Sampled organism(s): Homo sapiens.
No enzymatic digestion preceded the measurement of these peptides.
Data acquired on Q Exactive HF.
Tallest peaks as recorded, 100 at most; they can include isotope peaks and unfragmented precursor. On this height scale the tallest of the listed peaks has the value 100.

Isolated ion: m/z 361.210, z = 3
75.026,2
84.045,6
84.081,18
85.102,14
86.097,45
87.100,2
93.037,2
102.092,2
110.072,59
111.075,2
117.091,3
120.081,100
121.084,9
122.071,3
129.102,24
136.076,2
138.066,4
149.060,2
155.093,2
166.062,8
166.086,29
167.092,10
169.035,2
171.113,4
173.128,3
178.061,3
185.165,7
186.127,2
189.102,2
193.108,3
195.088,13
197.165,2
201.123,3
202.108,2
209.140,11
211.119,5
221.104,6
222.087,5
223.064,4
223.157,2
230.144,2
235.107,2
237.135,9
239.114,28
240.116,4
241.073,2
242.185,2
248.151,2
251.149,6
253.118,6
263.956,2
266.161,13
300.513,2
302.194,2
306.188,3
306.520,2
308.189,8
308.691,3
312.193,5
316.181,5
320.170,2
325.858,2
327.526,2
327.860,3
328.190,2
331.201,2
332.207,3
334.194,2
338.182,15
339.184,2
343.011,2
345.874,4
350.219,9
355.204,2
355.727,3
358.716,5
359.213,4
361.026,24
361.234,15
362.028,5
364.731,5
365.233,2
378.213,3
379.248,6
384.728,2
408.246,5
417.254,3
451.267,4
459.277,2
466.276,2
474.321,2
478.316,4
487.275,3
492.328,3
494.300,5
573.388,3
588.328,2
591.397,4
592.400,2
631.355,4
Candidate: THVIHKLSF [high, 99%]
Theoretical neutral mass: 1080.6080 Da; From protein: Endoplasmic reticulum-Golgi intermediate compartment protein 1 (ERGIC1, Q969X5); Species: Homo sapiens; Order not fixed by the main ion series: none
Fragment matches: 120.081 = F immonium | 110.072 = H immonium | 86.097 = L/I immonium | 166.086 = y1 | 239.114 = b2 | 84.081 = K-NH3 immonium | 338.182 = b3 | 266.161 = internal HK | 209.140 = internal HV-CO | 350.219 = internal HVI | 121.084 = F immonium M+1 | 237.135 = internal HV | 221.104 = b2-H2O | 253.118 = y2 | 251.149 = internal IH | 358.716 = b6 2+ | 316.181 = y5 2+ | 494.300 = y4 | 211.119 = a2 | 478.316 = internal VIHK | 240.116 = b2 M+1 | 451.267 = b4 | 359.213 = b6 2+ M+1 | 631.355 = y5 | 492.328 = internal IHKL | 201.123 = internal LS | 173.128 = internal LS-CO | 487.275 = internal HVIH | 242.185 = internal KL | 466.276 = internal HKLS | 339.184 = b3 M+1 | 588.328 = b5 | 235.107 = y2-H2O | 327.526 = y8 3+ | 320.170 = b3-H2O | 111.075 = H immonium M+1 | 355.204 = parent-H2O 3+ | 223.157 = internal IH-CO | 87.100 = L/I immonium M+1